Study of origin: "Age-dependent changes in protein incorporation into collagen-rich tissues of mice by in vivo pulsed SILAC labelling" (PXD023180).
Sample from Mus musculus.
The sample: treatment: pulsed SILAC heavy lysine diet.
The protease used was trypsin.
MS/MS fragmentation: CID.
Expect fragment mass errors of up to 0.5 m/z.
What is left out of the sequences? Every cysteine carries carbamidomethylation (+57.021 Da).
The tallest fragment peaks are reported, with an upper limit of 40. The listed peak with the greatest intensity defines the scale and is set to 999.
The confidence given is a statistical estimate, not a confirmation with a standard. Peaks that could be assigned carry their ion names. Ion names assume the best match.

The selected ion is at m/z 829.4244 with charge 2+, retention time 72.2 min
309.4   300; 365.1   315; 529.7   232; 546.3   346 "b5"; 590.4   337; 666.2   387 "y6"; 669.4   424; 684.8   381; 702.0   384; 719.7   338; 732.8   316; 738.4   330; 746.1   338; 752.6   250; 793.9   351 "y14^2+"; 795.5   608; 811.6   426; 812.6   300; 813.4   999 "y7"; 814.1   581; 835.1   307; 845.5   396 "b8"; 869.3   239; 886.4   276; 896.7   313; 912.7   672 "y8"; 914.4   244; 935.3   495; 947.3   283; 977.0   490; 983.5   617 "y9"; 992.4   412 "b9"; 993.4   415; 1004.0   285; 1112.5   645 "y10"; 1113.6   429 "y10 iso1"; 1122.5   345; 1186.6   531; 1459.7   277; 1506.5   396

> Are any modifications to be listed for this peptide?
Yes. Modification list: oxidation on M3 and a heavy SILAC label on K15.

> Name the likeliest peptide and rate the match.
ADM[Oxidation]VIEAVFEDLGVK[Label:13C(6)], probability 99%

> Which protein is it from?
Trifunctional enzyme subunit alpha, mitochondrial (Hadha, Q8BMS1), residues 441 to 455.

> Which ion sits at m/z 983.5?
For m/z 983.5, the assignment is y9: the last 9 residues (AVFEDLGVK), charge 1+.

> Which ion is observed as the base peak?
The ion at m/z 813.4 is y7, corresponding to the last 7 residues (FEDLGVK), charge 1+.